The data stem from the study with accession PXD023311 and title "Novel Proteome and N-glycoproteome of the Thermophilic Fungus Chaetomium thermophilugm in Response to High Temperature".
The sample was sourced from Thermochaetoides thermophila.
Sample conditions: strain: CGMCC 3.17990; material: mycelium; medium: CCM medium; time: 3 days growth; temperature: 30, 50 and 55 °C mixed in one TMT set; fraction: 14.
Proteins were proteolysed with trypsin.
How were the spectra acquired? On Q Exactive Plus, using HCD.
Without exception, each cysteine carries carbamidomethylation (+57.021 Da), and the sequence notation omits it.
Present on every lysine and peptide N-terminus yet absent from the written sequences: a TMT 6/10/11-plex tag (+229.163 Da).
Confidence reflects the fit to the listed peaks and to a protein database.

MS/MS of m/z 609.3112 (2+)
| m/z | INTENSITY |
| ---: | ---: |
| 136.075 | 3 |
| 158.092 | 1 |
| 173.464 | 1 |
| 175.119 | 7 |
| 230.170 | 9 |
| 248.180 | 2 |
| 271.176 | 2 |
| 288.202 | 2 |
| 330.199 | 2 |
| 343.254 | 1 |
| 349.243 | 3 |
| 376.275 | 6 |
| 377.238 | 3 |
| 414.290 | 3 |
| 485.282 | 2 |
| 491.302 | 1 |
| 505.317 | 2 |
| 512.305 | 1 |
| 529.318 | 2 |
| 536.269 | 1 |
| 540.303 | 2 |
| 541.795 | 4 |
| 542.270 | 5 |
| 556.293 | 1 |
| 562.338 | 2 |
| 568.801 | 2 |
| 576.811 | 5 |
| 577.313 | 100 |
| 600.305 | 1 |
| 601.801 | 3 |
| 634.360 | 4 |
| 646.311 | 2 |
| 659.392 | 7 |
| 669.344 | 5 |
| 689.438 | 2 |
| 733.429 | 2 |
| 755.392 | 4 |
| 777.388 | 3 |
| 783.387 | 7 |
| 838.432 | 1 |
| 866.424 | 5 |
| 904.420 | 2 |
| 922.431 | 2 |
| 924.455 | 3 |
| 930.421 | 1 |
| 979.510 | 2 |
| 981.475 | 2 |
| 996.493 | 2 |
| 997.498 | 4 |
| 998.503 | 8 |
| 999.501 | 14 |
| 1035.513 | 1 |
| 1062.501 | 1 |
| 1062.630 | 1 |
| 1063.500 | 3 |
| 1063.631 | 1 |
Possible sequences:
  FYENM[+15.9949]LR [0.90]
Modified residues: oxidation on M5
Formula: C52[13C]4H85N12[15N]O15S
Calculated monoisotopic mass: 1216.6113 Da
Mass error: -2.9 ppm
Backbone bonds with an ion: 6 of 6
From protein: nitric oxide dioxygenase (CTHT_0019520, G0S336)
Position in protein: 31-37
Species: Chaetomium thermophilum
Neutral mass: 1216.608 Da
Order not fixed by the main ion series: none
Assigned peaks: 175.119 -> y1 +R | 288.202 -> y2 +L | 377.238 -> b1 +F | 540.303 -> b2 +Y | 669.344 -> b3 +E | 783.387 -> b4 +N | 930.421 -> b5 +M[+15.9949] | 158.092 -> y1-17 | 271.176 -> y2-17 | 485.282 -> y4-64 | 777.388 -> y6-64 | 866.424 -> b5-64 | 979.510 -> b6-64 | 349.243 -> a1 | 512.305 -> a2 | 755.392 -> a4 | 577.313 -> precursor-64^2 | 600.305 -> precursor-18^2 | 136.075 -> Y immonium | 230.170 -> tag ion